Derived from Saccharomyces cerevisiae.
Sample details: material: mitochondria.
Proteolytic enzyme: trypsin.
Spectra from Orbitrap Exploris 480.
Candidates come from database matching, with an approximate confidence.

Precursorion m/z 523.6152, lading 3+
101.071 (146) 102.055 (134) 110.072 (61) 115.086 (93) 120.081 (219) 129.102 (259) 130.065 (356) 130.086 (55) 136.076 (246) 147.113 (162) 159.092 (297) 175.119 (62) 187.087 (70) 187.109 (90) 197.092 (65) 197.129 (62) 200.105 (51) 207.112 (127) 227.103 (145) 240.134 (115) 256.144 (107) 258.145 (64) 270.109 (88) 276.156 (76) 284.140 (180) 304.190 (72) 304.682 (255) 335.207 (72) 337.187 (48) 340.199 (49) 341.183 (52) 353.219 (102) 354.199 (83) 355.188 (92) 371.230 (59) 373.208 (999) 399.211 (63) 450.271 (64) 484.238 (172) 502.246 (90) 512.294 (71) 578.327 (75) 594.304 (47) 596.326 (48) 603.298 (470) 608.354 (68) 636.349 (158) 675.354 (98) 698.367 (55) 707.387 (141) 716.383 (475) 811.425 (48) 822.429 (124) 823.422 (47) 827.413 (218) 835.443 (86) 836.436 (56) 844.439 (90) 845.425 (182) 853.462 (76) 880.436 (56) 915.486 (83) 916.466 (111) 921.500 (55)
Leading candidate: Q[+0.9840]KLPWAQLTEPEK, probable, 95%
PTMs: deamidation on Q1; Molecular formula: C72H113N17O22; Monoisotopic mass: 1567.8246 Da; Intensity explained: 63%; Bond coverage: 10 of 12; Precursor neutral mass: 1567.824 Da; Stretches of unproven order: Q1-K2, P4-W5
Fragment assignments:
147.113 y1
276.156 y2
373.208 y3
187.109 y3++
502.246 y4
603.298 y5
716.383 y6
844.439 y7
915.486 y8
258.145 b2
371.230 b3
853.462 b7
129.102 y1-H2O
130.086 y1-NH3
484.238 y4-H2O
698.367 y6-H2O
827.413 y7-NH3
240.134 b2-H2O
353.219 b3-H2O
354.199 b3-NH3
450.271 b4-H2O
636.349 b5-H2O
707.387 b6-H2O
835.443 b7-H2O
836.436 b7-NH3
102.055 a1
200.105 internal AQ
227.103 internal EP
256.144 internal PW-CO
284.140 internal PW
101.071 imm. Q
159.092 imm. W